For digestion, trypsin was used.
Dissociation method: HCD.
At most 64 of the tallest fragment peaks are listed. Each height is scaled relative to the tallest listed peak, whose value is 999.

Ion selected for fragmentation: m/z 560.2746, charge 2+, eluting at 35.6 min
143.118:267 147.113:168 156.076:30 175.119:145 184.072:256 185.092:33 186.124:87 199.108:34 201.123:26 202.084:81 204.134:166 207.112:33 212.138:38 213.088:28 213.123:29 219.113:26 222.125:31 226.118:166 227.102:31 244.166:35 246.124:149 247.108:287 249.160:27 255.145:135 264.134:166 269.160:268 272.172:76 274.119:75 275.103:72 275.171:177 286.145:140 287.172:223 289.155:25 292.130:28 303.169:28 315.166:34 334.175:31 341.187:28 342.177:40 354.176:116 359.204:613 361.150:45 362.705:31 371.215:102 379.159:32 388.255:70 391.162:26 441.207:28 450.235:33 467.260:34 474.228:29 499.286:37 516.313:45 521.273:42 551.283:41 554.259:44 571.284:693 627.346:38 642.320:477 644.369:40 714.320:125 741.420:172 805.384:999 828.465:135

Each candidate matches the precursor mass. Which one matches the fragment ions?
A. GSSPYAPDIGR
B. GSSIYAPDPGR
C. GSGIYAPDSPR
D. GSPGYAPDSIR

C: GSGIYAPDSPR.

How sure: firm, 99%
What each peak is: y7 at 805.384; y5 at 571.284; y3 at 359.204; y6 at 642.320; b3-H2O at 184.072; a4 at 287.172; y1 at 175.119; y5^2+ at 286.145; y2-NH3 at 255.145; b3 at 202.084; y2 at 272.172; y5-NH3 at 554.259; y3-NH3 at 342.177; b4 at 315.166; internal-SP at 185.092; internal-GIY at 334.175; y4 at 474.228; internal-PD at 213.088